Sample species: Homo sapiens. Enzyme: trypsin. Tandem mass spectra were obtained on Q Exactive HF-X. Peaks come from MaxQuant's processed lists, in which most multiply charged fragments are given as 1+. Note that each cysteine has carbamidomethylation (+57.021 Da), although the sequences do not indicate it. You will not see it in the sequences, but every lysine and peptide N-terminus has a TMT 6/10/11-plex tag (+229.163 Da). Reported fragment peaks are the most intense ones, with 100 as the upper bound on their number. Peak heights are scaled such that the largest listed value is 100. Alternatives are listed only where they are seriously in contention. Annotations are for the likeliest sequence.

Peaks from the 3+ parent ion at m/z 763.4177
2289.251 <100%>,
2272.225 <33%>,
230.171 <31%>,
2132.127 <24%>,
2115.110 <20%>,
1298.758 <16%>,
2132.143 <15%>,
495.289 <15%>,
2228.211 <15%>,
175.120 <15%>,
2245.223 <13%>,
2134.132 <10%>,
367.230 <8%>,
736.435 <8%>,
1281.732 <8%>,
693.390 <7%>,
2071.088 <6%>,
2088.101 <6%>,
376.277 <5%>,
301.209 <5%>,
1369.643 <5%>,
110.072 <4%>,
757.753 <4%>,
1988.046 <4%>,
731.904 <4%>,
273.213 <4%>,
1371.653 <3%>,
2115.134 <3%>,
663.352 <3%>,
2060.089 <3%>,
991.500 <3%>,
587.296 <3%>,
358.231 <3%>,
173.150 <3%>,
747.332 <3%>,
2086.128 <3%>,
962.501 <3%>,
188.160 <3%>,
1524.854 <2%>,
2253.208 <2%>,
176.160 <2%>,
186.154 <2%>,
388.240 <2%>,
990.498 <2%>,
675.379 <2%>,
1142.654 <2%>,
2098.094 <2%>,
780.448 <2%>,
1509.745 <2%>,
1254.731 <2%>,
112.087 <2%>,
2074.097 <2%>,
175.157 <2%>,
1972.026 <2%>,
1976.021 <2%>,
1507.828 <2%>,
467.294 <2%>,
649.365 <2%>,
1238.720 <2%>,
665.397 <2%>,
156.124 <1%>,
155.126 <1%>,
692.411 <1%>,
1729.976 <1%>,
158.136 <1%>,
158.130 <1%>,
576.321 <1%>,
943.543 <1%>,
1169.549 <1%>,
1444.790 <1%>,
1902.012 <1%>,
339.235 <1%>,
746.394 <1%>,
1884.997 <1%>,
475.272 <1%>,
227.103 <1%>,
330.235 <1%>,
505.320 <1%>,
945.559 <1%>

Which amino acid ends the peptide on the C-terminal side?
R, arginine.

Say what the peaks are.
175.120  y1 +R
587.296  y4 +PWE
1298.758  y8
1524.854  y10 +PE
1988.046  y15
301.209  b1 +A
388.240  b2 +S
475.272  b3 +S
576.321  b4 +T
663.352  b5 +S
990.498  b8 +TPE
1281.732  y8-NH3
1507.828  y10-NH3
746.394  b6-H2O
273.213  a1
962.501  a8
757.753  p-NH3 3+
112.087  imm. R-NH3
230.171  whole tag

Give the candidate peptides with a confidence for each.
* ASSTSTPEPTRKPWER: 99%